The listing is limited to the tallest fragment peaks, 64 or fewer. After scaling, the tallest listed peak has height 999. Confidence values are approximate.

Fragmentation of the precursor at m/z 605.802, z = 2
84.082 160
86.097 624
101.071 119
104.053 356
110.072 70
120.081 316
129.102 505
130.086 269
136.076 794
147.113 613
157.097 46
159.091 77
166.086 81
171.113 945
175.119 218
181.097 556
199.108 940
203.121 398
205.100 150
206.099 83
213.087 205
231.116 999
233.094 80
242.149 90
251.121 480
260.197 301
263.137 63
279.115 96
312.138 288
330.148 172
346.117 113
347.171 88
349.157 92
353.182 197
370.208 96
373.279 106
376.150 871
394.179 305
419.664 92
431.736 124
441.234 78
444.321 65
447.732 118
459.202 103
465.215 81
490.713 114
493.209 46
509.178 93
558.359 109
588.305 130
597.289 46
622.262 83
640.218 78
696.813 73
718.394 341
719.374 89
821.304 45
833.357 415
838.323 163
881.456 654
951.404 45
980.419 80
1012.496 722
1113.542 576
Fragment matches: [(147.113, "y1 +K"), (260.197, "y2 +I"), (373.279, "y3 +L"), (444.321, "y4 +A"), (558.359, "y5 +N"), (718.394, "y6 +C(+57.02)"), (881.456, "y7 +Y"), (441.234, "y7^2"), (1012.496, "y8 +M"), (1113.542, "y9 +T"), (199.108, "b2 +PT"), (330.148, "b3 +M"), (493.209, "b4 +Y"), (838.323, "b7 +C(+57.02)NA"), (951.404, "b8 +L"), (129.102, "y1-H2O"), (130.086, "y1-NH3"), (181.097, "b2-H2O"), (312.138, "b3-H2O"), (821.304, "b7-NH3"), (171.113, "a2"), (465.215, "a4"), (597.289, "p-NH3^2"), (205.100, "internal-TM-CO"), (233.094, "internal-TM"), (346.117, "internal-C(+57.02)NA"), (459.202, "internal-C(+57.02)NAL"), (509.178, "internal-YC(+57.02)NA"), (84.082, "immonium K-NH3"), (86.097, "immonium L/I"), (104.053, "immonium M"), (136.076, "immonium Y")]
Assignment: PTMYC(+57.02)NALIK
Probability: 0.99
Molecular formula: C53H87N13O15S2
Calculated monoisotopic mass: 1209.5886 Da
Bond coverage: 9 of 9
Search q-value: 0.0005
From protein: Sarcosine dehydrogenase (PSYICH_LOCUS4877, A0A9P0GBV2)
Protein positions: 181-190
Protein's organism: Psylliodes chrysocephalus
Precursor neutral mass: 1209.589 Da
Termini: one end was not made by the enzyme
Residues the ladder does not order: none

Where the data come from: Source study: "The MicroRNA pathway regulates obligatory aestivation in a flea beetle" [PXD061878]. Organism(s): Psylliodes chrysocephalus. The sample: material: whole body, adult females (pool of 4). Digestion protease: trypsin. Tandem mass spectra were obtained on Q Exactive by means of HCD fragmentation.